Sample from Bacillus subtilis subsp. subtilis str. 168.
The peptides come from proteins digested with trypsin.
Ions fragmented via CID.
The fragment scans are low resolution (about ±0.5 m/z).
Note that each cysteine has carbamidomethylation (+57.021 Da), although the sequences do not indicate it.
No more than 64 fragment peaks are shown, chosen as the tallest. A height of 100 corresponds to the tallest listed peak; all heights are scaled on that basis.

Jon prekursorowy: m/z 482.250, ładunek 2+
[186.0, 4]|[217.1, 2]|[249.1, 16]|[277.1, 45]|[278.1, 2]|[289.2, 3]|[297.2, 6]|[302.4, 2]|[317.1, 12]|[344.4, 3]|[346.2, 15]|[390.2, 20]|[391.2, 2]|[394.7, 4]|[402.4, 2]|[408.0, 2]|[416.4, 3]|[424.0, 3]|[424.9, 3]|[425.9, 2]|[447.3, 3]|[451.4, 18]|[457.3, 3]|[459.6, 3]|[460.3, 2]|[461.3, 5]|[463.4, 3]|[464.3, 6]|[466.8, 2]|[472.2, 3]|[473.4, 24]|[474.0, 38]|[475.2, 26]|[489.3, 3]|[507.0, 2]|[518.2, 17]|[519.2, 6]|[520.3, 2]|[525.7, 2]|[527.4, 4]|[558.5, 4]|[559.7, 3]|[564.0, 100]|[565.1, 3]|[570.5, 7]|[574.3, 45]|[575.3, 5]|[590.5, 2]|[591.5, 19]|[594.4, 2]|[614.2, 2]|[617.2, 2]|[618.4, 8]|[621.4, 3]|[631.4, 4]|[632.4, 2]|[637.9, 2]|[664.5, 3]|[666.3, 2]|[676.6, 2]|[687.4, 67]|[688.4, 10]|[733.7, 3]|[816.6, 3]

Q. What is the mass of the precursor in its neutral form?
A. (m/z − 1.00728) × 2 = 962.485 Da.

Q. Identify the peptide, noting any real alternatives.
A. FEIVEGNR 99%

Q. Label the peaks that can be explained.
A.
687.4	y6
574.3	y5
277.1	b2
474.0	p-NH3++
475.2	y4
473.4	p-H2O++
390.2	b3
249.1	a2
346.2	y3
688.4	y6 isotope
618.4	b5
575.3	y5 isotope
461.3	a4
289.2	y2
457.3	y4-H2O
489.3	b4
391.2	b3 isotope